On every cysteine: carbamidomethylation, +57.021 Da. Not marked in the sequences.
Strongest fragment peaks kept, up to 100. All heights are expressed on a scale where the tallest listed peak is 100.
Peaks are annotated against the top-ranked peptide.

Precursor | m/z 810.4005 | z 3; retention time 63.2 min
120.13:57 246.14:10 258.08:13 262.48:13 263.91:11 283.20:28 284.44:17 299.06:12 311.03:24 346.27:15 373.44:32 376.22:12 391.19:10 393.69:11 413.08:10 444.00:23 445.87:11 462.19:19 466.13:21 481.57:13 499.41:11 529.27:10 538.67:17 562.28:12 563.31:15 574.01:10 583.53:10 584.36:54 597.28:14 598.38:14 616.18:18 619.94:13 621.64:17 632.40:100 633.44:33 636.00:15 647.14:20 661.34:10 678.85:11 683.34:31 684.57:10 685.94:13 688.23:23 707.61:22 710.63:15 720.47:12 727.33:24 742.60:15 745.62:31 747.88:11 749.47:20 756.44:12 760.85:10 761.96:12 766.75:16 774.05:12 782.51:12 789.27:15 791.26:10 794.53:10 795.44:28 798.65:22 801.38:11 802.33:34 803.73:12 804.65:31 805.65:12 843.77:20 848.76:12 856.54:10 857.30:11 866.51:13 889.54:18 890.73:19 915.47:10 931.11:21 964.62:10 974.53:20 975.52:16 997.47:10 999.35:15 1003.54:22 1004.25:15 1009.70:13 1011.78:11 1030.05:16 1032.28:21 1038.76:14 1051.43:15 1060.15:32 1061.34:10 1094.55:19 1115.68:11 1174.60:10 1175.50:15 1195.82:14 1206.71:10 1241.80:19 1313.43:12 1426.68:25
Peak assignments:
- y4, 462.19
- y6 +GL, 632.40
- y7 +L, 745.62
- y7²⁺, 373.44
- y8 +G, 802.33
- y9 +S, 889.54
- y10 +N, 1003.54
- y15²⁺, 760.85
- y19²⁺, 1009.70
- y20²⁺ +T, 1060.15
- b5, 683.34
- b9, 1094.55
- b12 +FGQ, 1426.68
- a2, 283.20
- prec-H2O³⁺, 804.65
- imm. F, 120.13
- y6 isotope, 633.44
Match: FYTDRPEQGFGQNSGLGLSISR
Posterior probability: 99%
Modifications: none
Molecular formula: C106H161N31O35
Cleavages seen: 11 of 21
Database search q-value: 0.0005
Neutral mass: 2428.180 Da
Order taken from the database: F1-Y2, D4-R5, P6-E7, Q8-G9, F10-Q12, G17-L18, S19-R22

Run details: Material from Methylorubrum extorquens PA1 was analysed. Experimental condition: strain: PA1; material: bacterial cells. Peptides were produced with trypsin as the protease. Instrument = Orbitrap Fusion; fragmentation = HCD. The fragment scans are low resolution (about ±0.5 m/z).